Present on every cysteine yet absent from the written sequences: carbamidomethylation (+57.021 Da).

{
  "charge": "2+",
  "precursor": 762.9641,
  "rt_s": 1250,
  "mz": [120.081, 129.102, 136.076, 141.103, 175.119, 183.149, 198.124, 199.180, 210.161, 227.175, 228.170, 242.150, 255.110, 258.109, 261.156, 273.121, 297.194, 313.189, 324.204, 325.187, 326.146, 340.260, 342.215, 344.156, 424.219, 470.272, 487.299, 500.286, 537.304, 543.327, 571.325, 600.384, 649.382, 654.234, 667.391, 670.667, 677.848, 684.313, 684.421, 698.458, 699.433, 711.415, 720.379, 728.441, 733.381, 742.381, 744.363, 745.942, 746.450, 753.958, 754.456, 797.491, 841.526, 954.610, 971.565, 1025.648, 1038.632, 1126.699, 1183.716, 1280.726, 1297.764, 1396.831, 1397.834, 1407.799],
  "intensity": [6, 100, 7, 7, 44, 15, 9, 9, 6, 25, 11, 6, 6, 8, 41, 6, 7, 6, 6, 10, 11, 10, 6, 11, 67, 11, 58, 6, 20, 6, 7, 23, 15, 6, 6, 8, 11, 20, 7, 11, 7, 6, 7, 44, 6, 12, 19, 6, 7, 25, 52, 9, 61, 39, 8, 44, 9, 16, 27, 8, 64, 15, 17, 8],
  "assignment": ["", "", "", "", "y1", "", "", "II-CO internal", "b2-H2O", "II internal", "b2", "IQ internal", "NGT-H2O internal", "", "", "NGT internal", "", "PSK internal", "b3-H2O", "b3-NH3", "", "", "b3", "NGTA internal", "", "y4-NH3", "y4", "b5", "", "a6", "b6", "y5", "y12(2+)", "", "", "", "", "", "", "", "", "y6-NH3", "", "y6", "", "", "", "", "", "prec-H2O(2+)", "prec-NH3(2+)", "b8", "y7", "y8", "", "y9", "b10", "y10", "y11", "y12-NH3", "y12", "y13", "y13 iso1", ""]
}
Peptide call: KVNGTAIIQLPSKR
Confidence: almost certain
Mods: none
Formula: C67H121N21O19
Monoisotopic mass: 1523.9148 Da
Explained intensity: 61%
Bond coverage: 11 of 13
Source protein: Large ribosomal subunit protein uL2m (MRPL2, Q5T653)
Location: 219-232
Organism: Homo sapiens

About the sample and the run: This sample is of Homo sapiens origin. Conditions of this sample: strain: HEK293T; material: cells; treatment: paclitaxel (mitotic arrest); time: mitosis; medium: DMEM with 10% fetal bovine serum; extract: anti-FLAG immunoprecipitation, in-gel digest. The proteins were cleaved with trypsin. Fragmentation: HCD; instrument: Q Exactive HF.